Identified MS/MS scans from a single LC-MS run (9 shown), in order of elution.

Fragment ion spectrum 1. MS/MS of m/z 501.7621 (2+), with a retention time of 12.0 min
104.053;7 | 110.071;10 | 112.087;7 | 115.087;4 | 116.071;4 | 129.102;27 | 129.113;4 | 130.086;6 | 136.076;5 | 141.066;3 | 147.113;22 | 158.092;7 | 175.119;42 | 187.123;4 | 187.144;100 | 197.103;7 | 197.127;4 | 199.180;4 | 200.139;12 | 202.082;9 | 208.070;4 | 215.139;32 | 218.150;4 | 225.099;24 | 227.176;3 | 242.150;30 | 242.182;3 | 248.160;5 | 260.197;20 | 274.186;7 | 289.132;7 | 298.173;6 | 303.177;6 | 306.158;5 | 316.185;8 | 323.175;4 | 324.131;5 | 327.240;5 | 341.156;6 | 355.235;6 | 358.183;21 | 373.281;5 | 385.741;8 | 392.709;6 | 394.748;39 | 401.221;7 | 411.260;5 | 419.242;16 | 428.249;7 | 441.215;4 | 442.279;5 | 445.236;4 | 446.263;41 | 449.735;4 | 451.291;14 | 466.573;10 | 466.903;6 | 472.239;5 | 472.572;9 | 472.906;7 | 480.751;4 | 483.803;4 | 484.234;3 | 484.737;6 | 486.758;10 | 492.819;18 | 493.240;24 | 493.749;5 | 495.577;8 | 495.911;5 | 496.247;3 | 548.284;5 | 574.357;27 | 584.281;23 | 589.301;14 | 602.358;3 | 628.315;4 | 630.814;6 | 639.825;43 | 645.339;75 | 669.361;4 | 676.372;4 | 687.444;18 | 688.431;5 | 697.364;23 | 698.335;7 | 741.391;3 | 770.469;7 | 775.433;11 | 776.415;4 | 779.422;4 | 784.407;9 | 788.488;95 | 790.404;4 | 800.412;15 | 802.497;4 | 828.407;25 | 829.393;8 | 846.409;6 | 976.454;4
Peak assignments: 175.119 = y1; 306.158 = y2; 419.242 = y3; 548.284 = y4; 645.339 = y5; 323.175 = y5²⁺; 401.221 = y6²⁺; 202.082 = b2; 358.183 = b3; 584.281 = b5; 697.364 = b6; 828.407 = b7; 158.092 = y1-NH3; 289.132 = y2-NH3; 628.315 = y5-NH3; 784.407 = y6-NH3; 392.709 = y6-NH3²⁺; 449.735 = y7-NH3²⁺; 341.156 = b3-NH3; 800.412 = a7; 493.240 = precursor-NH3²⁺; 104.053 = imm. M; 112.087 = imm. R-NH3; 129.113 = imm. R
ID: SNRPELMR
Confidence in the match: 99%

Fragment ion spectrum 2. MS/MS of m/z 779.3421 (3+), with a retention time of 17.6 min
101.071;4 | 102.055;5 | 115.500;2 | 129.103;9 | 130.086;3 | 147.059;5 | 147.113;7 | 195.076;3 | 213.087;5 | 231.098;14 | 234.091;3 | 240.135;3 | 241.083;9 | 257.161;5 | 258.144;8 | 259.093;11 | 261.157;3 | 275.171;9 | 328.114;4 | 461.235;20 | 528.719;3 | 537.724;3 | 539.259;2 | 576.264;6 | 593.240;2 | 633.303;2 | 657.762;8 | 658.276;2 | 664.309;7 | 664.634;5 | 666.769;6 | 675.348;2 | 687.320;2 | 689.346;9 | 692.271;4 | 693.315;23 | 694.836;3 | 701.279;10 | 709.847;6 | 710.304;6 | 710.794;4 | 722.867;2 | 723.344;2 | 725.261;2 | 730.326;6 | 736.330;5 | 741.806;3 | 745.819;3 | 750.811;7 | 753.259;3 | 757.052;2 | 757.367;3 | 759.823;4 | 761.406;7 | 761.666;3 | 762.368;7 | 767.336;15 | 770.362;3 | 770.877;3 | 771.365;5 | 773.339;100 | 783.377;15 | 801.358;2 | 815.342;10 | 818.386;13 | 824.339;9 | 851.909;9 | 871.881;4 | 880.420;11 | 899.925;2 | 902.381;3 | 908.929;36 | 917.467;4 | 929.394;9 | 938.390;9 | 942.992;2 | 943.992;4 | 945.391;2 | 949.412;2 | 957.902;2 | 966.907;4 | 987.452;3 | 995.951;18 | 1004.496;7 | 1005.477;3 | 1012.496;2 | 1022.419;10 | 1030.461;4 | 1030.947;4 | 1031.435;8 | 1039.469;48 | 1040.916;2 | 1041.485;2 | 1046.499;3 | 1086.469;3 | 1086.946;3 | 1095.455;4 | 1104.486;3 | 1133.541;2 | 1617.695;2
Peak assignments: 147.113 = y1; 275.171 = y2; 461.235 = y4; 576.264 = y5; 689.346 = y6; 818.386 = y7; 917.467 = y8; 1004.496 = y9; 1133.541 = y10; 709.847 = y12²⁺; 783.377 = y13²⁺; 851.909 = y14²⁺; 880.420 = y15²⁺; 908.929 = y16²⁺; 995.951 = y17²⁺; 1039.469 = y18²⁺; 693.315 = y18³⁺; 736.330 = y19³⁺; 259.093 = b2; 537.724 = b9²⁺; 666.769 = b11²⁺; 759.823 = b13²⁺; 824.339 = b14²⁺; 938.390 = b16²⁺; 966.907 = b17²⁺; 1031.435 = b18²⁺; 1095.455 = b19²⁺; 129.103 = y1-H2O; 130.086 = y1-NH3; 257.161 = y2-H2O; 258.144 = y2-NH3; 801.358 = y7-NH3; 987.452 = y9-NH3; 899.925 = y16-H2O²⁺; 1030.461 = y18-H2O²⁺; 1030.947 = y18-NH3²⁺; 241.083 = b2-H2O; 328.114 = b3-H2O; 753.259 = b7-H2O; 528.719 = b9-H2O²⁺; 593.240 = b10-H2O²⁺; 657.762 = b11-H2O²⁺; 701.279 = b12-H2O²⁺; 750.811 = b13-H2O²⁺; 815.342 = b14-H2O²⁺; 871.881 = b15-H2O²⁺; 929.394 = b16-H2O²⁺; 957.902 = b17-H2O²⁺; 1022.419 = b18-H2O²⁺; 1086.946 = b19-NH3²⁺; 102.055 = a1; 231.098 = a2; 773.339 = precursor-H2O³⁺; 101.071 = imm. Q
ID: EESC[+71.0371]GGHFREESVELDGEQK
Confidence in the match: 90%

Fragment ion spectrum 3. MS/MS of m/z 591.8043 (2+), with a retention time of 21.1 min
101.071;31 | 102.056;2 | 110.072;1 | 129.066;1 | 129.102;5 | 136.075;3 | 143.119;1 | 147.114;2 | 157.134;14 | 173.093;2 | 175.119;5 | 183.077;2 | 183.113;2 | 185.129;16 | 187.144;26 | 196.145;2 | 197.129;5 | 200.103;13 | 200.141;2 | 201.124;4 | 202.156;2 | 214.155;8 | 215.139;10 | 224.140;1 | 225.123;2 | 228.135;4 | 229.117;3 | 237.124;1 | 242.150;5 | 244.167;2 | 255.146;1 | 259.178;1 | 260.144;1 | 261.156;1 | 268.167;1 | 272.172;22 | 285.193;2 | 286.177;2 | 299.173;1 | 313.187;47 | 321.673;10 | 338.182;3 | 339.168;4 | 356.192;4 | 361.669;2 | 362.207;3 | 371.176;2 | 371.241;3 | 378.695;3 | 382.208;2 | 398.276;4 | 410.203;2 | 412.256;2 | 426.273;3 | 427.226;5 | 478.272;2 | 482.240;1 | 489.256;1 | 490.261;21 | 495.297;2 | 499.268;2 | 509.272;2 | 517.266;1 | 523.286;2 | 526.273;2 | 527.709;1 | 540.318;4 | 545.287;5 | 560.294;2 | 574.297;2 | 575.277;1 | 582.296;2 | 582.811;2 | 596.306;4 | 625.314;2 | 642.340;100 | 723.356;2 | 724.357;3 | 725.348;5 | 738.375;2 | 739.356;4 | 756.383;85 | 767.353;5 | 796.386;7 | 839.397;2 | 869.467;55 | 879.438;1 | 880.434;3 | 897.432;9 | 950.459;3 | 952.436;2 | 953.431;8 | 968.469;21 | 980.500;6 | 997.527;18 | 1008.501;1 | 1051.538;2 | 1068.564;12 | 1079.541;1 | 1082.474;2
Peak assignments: 147.114 = y1; 261.156 = y3; 362.207 = y4; 509.272 = y5; 596.306 = y6; 725.348 = y7; 796.386 = y8; 897.432 = y9; 968.469 = y10; 215.139 = b2; 286.177 = b3; 129.102 = y1-H2O; 950.459 = y10-H2O; 197.129 = b2-H2O; 268.167 = b3-H2O; 187.144 = a2; 102.056 = imm. E
ID: TLATAESFTGGK
Confidence in the match: 90%
Probable co-eluting peptide: VENDYAWQR (2+), giving 175.119 = y1; 229.117 = b2; 489.256 = y3; 560.294 = y4; 723.356 = y5; 952.436 = y7

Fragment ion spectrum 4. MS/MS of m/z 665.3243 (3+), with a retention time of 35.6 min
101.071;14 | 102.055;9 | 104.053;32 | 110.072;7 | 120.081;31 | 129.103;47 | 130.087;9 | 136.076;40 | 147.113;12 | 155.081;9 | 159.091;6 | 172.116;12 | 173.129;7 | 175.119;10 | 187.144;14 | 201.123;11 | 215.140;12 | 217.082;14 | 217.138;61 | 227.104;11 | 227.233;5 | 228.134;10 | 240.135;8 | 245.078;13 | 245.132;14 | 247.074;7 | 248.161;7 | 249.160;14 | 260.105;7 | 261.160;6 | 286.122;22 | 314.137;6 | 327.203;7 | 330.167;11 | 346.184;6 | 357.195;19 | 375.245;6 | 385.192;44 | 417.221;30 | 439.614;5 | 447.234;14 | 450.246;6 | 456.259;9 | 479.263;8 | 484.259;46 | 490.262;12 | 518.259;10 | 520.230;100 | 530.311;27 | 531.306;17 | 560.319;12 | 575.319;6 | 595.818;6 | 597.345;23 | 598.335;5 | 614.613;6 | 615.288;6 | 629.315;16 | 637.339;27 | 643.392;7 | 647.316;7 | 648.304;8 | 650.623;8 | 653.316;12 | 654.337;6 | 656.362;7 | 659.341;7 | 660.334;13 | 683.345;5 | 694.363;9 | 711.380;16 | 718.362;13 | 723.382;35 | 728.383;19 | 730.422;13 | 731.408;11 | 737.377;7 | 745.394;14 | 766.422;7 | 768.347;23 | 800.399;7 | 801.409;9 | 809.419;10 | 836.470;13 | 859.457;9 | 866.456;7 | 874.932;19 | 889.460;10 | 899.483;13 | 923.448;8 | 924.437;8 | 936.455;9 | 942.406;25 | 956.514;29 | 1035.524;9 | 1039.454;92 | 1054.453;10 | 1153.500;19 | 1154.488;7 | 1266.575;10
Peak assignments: 147.113 = y1; 248.161 = y2; 490.262 = y4; 768.347 = y6; 942.406 = y7; 1039.454 = y8; 520.230 = y8²⁺; 1153.500 = y9; 1266.575 = y10; 245.132 = b2; 629.315 = b6; 728.383 = b7; 129.103 = y1-H2O; 130.087 = y1-NH3; 923.448 = y16-NH3²⁺; 217.138 = a2; 286.122 = internal-PGM; 327.203 = internal-VIN; 385.192 = internal-PGMV; 484.259 = internal-PGMVV; 597.345 = internal-PGMVVI; 101.071 = imm. Q; 104.053 = imm. M; 136.076 = imm. Y
ID: MLPGMVVINPC[+71.0371]DYNQTK
Confidence in the match: 90%
Probable co-eluting peptide: LTDMFGKELPESIIGGQR (3+), giving 175.119 = y1; 215.140 = b2; 330.167 = b3; 417.221 = y4; 643.392 = y6; 730.422 = y7; 956.514 = y9; 1035.524 = b9

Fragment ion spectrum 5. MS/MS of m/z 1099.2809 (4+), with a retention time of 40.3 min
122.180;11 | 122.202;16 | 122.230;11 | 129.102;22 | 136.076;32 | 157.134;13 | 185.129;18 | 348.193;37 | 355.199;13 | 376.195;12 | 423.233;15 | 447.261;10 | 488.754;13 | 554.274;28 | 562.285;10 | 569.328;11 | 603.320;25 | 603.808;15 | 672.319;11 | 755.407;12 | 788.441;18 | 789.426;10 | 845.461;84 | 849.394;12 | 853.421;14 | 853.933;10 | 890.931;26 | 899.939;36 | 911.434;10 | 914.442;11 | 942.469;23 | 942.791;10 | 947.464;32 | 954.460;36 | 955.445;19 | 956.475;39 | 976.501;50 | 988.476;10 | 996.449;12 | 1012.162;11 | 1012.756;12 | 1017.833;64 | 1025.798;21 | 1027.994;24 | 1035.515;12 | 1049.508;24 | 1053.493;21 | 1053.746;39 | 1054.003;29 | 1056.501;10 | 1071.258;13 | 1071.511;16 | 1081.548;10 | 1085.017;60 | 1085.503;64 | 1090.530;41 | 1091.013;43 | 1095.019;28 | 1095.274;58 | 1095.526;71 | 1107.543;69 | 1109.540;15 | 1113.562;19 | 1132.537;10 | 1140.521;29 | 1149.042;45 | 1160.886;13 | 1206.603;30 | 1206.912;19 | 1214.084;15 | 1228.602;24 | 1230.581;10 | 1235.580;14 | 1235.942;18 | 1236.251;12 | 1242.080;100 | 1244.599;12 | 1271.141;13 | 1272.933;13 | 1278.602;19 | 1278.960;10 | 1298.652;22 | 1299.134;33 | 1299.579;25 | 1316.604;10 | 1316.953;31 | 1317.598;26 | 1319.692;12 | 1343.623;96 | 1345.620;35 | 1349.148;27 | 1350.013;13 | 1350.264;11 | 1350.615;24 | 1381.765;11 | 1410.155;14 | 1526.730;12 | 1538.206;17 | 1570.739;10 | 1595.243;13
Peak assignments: 376.195 = y3; 603.320 = y5; 788.441 = y7; 845.461 = y8; 423.233 = y8²⁺; 976.501 = y9; 488.754 = y9²⁺; 1107.543 = y10; 554.274 = y10²⁺; 1206.603 = y11; 603.808 = y11²⁺; 1319.692 = y12; 853.421 = y15²⁺; 954.460 = y17²⁺; 1027.994 = y18²⁺; 1085.017 = y19²⁺; 1149.042 = y20²⁺; 1242.080 = y21²⁺; 1349.148 = y23²⁺; 942.469 = y24³⁺; 1017.833 = y26³⁺; 1160.886 = y30³⁺; 1235.580 = y32³⁺; 1316.604 = y34³⁺; 185.129 = b2; 348.193 = b3; 447.261 = b4; 562.285 = b5; 914.442 = b8; 1228.602 = b11; 1343.623 = b12; 672.319 = b12²⁺; 899.939 = b16²⁺; 956.475 = b17²⁺; 1049.508 = b18²⁺; 1113.562 = b19²⁺; 1538.206 = b26²⁺; 1025.798 = b26³⁺; 1090.530 = y10-NH3; 1140.521 = y20-NH3²⁺; 890.931 = b16-H2O²⁺; 947.464 = b17-H2O²⁺; 1278.602 = b22-H2O²⁺; 157.134 = a2; 1095.019 = precursor-NH3⁴⁺; 355.199 = internal-PEK; 569.328 = internal-PEKTI; 755.407 = internal-PEKTIW; 136.076 = imm. Y; 1095.274 = precursor-NH3⁴⁺+i; 1095.526 = precursor-NH3⁴⁺+2i
ID: IAYVDQSHSNIDPEKTIWQNFSDEQELVMMGGKQVNSR
Confidence in the match: 99%

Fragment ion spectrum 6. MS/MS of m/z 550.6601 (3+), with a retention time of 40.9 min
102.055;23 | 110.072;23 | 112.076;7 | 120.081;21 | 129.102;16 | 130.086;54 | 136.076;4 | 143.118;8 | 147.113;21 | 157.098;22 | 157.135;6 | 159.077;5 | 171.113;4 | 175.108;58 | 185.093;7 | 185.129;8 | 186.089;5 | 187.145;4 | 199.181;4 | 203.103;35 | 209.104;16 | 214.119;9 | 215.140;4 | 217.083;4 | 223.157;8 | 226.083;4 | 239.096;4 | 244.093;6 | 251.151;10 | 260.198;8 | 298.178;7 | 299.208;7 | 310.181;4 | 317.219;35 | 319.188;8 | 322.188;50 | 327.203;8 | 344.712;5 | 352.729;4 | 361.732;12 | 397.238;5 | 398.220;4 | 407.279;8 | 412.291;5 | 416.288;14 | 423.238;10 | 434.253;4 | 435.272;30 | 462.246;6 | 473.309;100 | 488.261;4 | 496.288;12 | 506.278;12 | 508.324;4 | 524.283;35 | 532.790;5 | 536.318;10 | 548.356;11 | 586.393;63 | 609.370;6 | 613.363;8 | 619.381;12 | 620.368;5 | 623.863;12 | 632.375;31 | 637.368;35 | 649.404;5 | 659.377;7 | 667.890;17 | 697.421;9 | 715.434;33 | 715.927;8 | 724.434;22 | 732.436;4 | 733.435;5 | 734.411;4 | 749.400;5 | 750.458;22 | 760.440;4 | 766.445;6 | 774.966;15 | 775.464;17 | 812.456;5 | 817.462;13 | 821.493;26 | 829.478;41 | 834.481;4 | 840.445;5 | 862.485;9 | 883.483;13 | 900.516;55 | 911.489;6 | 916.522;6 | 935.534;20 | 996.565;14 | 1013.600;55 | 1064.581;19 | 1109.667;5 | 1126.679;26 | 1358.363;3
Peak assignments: 147.113 = y1; 260.198 = y2; 317.219 = y3; 416.288 = y4; 473.309 = y5; 586.393 = y6; 715.434 = y7; 829.478 = y8; 900.516 = y9; 1013.600 = y10; 1126.679 = y11; 632.375 = y12²⁺; 667.890 = y13²⁺; 724.434 = y14²⁺; 774.966 = y15²⁺; 203.103 = b2; 524.283 = b5; 637.368 = b6; 319.188 = b6²⁺; 750.458 = b7; 821.493 = b8; 935.534 = b9; 1064.581 = b10; 532.790 = b10²⁺; 129.102 = y1-H2O; 130.086 = y1-NH3; 299.208 = y3-H2O; 697.421 = y7-H2O; 812.456 = y8-NH3; 883.483 = y9-NH3; 996.565 = y10-NH3; 1109.667 = y11-NH3; 623.863 = y12-NH3²⁺; 659.377 = y13-NH3²⁺; 715.927 = y14-NH3²⁺; 766.445 = y15-NH3²⁺; 185.093 = b2-H2O; 298.178 = b3-H2O; 506.278 = b5-H2O; 310.181 = b6-H2O²⁺; 732.436 = b7-H2O; 175.108 = a2; 496.288 = a5; 609.370 = a6; 143.118 = internal-LG-CO; 157.098 = internal-GV; 157.135 = internal-LA-CO; 171.113 = internal-LG; 185.129 = internal-LA; 186.089 = internal-AN; 187.145 = internal-TL-CO; 209.104 = internal-AH; 214.119 = internal-GVG; 215.140 = internal-TL; 223.157 = internal-HI-CO; 226.083 = internal-NE-H2O; 244.093 = internal-NE; 251.151 = internal-HI; 322.188 = internal-LAH; 327.203 = internal-LGVG; 423.238 = internal-TLAH; 435.272 = internal-LAHI; 102.055 = imm. E; 110.072 = imm. H; 775.464 = y15²⁺+i
ID: TTLAHILANELGVGIK
Confidence in the match: 99%

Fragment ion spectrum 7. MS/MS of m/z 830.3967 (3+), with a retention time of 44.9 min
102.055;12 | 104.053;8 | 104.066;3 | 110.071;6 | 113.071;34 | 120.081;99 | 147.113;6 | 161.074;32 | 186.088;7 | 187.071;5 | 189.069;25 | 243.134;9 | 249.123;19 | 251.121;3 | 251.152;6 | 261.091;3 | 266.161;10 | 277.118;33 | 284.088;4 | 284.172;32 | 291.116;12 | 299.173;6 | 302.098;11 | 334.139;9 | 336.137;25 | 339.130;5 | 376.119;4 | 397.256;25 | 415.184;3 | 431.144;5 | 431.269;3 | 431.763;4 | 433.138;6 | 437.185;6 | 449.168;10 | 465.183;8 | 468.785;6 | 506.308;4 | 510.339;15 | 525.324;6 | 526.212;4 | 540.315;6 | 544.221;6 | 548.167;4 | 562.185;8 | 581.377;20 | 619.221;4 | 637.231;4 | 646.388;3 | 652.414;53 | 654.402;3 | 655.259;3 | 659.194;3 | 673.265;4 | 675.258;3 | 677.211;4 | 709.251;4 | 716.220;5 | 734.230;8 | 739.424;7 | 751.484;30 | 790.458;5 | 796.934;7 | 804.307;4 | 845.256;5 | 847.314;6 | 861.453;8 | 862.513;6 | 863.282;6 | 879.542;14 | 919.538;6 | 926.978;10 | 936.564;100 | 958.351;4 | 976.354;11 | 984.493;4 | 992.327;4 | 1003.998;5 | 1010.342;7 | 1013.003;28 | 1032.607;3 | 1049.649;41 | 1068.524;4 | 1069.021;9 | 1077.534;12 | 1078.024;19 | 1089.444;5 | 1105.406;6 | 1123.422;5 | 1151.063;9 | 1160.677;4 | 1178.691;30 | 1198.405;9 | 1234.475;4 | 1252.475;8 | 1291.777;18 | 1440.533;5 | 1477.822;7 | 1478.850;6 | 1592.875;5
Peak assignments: 147.113 = y1; 284.172 = y2; 397.256 = y3; 510.339 = y4; 581.377 = y5; 652.414 = y6; 751.484 = y7; 879.542 = y8; 936.564 = y9; 468.785 = y9²⁺; 1049.649 = y10; 525.324 = y10²⁺; 1178.691 = y11; 1291.777 = y12; 646.388 = y12²⁺; 739.424 = y14²⁺; 1592.875 = y15; 796.934 = y15²⁺; 861.453 = y16²⁺; 926.978 = y17²⁺; 984.493 = y18²⁺; 1013.003 = y19²⁺; 1077.534 = y20²⁺; 1151.063 = y21²⁺; 189.069 = b2; 336.137 = b3; 465.183 = b4; 637.231 = b6; 1198.405 = b11; 1440.533 = b13; 266.161 = y2-H2O; 862.513 = y8-NH3; 431.763 = y8-NH3²⁺; 919.538 = y9-NH3; 1160.677 = y11-H2O; 1003.998 = y19-H2O²⁺; 1068.524 = y20-H2O²⁺; 1069.021 = y20-NH3²⁺; 619.221 = b6-H2O; 161.074 = a2; 437.185 = a4; 186.088 = internal-GQ; 187.071 = internal-EG; 243.134 = internal-EL; 249.123 = internal-FE-CO; 251.152 = internal-IH; 261.091 = internal-ME; 277.118 = internal-FE; 284.088 = internal-EGD-H2O; 299.173 = internal-IGQ; 302.098 = internal-EGD; 334.139 = internal-FEG; 376.119 = internal-DME; 415.184 = internal-DGEL; 431.144 = internal-EDGE; 433.138 = internal-EGDM; 449.168 = internal-FEGD; 102.055 = imm. E; 104.053 = imm. M; 110.071 = imm. H; 120.081 = imm. F
ID: GMFEGDMEDGELEIGQVAAIIHK
Confidence in the match: 99%

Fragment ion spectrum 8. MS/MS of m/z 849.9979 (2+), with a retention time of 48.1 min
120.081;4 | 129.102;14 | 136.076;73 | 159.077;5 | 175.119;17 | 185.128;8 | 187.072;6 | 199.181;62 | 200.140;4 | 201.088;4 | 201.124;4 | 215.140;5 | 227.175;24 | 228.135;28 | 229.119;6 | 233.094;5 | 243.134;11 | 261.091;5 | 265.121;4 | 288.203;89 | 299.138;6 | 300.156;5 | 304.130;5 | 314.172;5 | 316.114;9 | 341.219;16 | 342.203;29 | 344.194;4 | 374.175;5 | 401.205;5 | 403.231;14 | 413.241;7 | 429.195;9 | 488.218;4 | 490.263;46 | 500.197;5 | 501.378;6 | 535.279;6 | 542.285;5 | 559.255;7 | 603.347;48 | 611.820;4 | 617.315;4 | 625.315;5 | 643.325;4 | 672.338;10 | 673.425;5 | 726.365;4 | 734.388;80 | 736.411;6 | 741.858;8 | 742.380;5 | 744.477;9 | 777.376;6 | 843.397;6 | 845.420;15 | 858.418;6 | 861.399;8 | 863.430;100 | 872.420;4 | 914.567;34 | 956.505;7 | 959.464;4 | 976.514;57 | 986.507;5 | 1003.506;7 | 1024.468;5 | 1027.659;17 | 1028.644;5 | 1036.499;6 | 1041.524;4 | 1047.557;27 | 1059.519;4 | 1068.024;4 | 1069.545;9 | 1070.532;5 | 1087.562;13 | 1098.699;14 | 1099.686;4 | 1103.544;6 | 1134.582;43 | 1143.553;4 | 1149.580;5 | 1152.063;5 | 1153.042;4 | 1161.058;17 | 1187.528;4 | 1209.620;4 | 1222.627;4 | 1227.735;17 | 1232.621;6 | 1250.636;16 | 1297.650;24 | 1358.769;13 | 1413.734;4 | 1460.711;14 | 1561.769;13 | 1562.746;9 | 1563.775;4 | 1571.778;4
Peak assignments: 501.378 = y4; 673.425 = y6; 914.567 = y9; 1027.659 = y10; 1098.699 = y11; 1227.735 = y12; 1358.769 = y13; 228.135 = b2; 341.219 = b3; 672.338 = b6; 129.102 = y1-H2O; 200.140 = a2
ID: INIMEALGLAGDLKIK
Confidence in the match: 90%
Probable co-eluting peptide: LLDAETTNKTYYSALEMLSDLR (3+), giving 175.119 = y1; 227.175 = b2; 288.203 = y2; 342.203 = b3; 403.231 = y3; 413.241 = b4; 490.263 = y4; 542.285 = b5; 603.347 = y5; 734.388 = y6; 858.418 = b8; 863.430 = y7; 976.514 = y8; 1047.557 = y9; 1087.562 = b10; 1134.582 = y10; 1250.636 = b11; 1297.650 = y11; 1460.711 = y12; 1561.769 = y13

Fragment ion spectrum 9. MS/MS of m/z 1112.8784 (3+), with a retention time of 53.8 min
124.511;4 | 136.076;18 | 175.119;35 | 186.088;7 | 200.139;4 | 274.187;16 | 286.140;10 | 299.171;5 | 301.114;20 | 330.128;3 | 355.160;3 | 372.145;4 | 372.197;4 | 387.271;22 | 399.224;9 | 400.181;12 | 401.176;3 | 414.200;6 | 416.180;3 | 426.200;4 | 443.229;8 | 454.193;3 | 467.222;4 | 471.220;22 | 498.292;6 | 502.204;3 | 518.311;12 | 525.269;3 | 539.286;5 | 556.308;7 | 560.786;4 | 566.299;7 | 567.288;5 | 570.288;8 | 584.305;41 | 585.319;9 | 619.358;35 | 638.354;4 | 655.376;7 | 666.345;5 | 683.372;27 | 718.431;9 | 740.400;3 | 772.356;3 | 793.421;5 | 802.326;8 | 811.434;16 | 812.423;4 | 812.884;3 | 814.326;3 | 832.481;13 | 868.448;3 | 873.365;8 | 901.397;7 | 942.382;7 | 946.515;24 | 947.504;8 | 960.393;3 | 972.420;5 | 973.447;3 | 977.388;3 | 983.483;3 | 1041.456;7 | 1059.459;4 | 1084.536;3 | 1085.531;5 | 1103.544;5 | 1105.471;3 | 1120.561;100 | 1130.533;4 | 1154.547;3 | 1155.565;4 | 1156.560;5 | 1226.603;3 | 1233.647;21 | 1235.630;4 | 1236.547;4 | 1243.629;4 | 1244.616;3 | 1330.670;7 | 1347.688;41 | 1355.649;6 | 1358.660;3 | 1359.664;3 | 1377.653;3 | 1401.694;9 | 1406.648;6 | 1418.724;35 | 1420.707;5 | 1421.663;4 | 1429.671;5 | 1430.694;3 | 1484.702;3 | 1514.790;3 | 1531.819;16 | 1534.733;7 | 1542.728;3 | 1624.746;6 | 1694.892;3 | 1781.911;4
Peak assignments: 175.119 = y1; 274.187 = y2; 387.271 = y3; 518.311 = y4; 619.358 = y5; 718.431 = y6; 832.481 = y7; 946.515 = y8; 1120.561 = y9; 560.786 = y9²⁺; 1233.647 = y10; 1347.688 = y11; 1418.724 = y12; 1531.819 = y13; 1694.892 = y14; 1781.911 = y15; 186.088 = b2; 301.114 = b3; 400.181 = b4; 471.220 = b5; 584.305 = b6; 683.372 = b7; 740.400 = b8; 811.434 = b9; 868.448 = b10; 983.483 = b11; 1084.536 = b12; 1155.565 = b13; 1226.603 = b14; 1355.649 = b15; 1484.702 = b16; 1103.544 = y9-NH3; 1330.670 = y11-NH3; 1401.694 = y12-NH3; 1514.790 = y13-NH3; 454.193 = b5-NH3; 566.299 = b6-H2O; 666.345 = b7-NH3; 793.421 = b9-H2O; 1624.746 = b18-H2O; 556.308 = a6; 655.376 = a7; 286.140 = internal-DVA; 299.171 = internal-LAN; 330.128 = internal-AEE; 399.224 = internal-DVAI; 414.200 = internal-QDVA; 136.076 = imm. Y; 1156.560 = b13+i
ID: GQDVAIVGAGDTAAEEASYLANIC[+71.0371]NNVTMLVR
Confidence in the match: 90%

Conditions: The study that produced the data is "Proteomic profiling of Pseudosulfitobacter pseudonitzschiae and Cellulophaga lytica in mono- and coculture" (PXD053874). The study's record names Cellulophaga lytica and Pseudosulfitobacter pseudonitzschiae. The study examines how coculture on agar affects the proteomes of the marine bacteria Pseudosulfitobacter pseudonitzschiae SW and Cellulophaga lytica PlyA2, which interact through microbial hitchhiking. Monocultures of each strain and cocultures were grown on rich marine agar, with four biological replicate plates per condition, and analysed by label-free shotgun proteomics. Sample conditions: material: cells from agar colonies; medium: RMAR agar (1.2% agar). The protease used was trypsin. Spectra were acquired by HCD fragmentation; the instrument was Orbitrap Exploris 480.